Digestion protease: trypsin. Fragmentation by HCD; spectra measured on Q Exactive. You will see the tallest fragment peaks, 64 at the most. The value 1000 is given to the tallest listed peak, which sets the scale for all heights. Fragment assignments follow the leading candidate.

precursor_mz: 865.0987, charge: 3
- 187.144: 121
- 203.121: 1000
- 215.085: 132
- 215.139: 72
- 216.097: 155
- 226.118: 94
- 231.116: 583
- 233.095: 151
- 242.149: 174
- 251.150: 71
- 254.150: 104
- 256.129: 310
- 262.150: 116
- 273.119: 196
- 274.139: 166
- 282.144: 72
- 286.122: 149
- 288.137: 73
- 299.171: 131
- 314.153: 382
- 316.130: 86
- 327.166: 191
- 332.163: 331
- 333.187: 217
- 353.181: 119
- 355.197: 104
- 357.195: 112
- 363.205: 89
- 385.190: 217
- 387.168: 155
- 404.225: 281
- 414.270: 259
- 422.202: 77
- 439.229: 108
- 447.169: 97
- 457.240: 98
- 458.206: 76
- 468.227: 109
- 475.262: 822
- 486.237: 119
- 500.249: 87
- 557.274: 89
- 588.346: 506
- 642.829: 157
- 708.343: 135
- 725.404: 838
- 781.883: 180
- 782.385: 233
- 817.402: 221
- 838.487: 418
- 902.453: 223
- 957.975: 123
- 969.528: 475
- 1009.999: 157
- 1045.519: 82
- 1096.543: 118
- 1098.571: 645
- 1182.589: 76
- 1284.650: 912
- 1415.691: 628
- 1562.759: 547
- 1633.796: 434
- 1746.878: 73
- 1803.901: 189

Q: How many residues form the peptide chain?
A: Residue count: 24.

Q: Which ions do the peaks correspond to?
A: 262.150 = y2, 333.187 = y3, 404.225 = y4, 475.262 = y5, 588.346 = y6, 725.404 = y7, 363.205 = y7^2+, 838.487 = y8, 969.528 = y9, 1098.571 = y10, 1284.650 = y11, 642.829 = y11^2+, 1415.691 = y12, 708.343 = y12^2+, 1562.759 = y13, 781.883 = y13^2+, 1633.796 = y14, 817.402 = y14^2+, 1746.878 = y15, 1803.901 = y16, 902.453 = y16^2+, 1009.999 = y18^2+, 1045.519 = y19^2+, 231.116 = b2, 332.163 = b3, 957.975 = y17-NH3^2+, 314.153 = b3-H2O, 385.190 = b4-H2O, 486.237 = b5-H2O, 557.274 = b6-H2O, 203.121 = a2, 215.085 = internal-MT-H2O, 216.097 = internal-SQ, 233.095 = internal-MT, 242.149 = internal-GLA, 251.150 = internal-LH, 256.129 = internal-TAT-H2O, 273.119 = internal-SQG, 274.139 = internal-TAT, 299.171 = internal-QGL, 316.130 = internal-WE, 447.169 = internal-MWE, 782.385 = y13^2+ isotope

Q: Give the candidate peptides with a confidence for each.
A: VMTATASQGLAFMWEMLHIAAASR, near certain, 99%

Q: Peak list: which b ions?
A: b2 and b3.

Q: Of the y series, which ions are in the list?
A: y2, y3, y4, y5, y6, y7, y8, y9, y10, y11, y12, y13, y14, y15, y16, y18 and y19.

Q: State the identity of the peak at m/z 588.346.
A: For m/z 588.346, the assignment is y6: the last 6 residues (IAAASR), charge 1+.

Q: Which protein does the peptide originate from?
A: Pyruvate synthase subunit PorA (Pyruvate oxidoreductasealpha chain) (POR) (Pyruvic-ferredoxin oxidoreductase subunit alpha) (COPRO5265_1197, B5Y9Q8, Coprothermobacter proteolyticus), residues 74 to 97.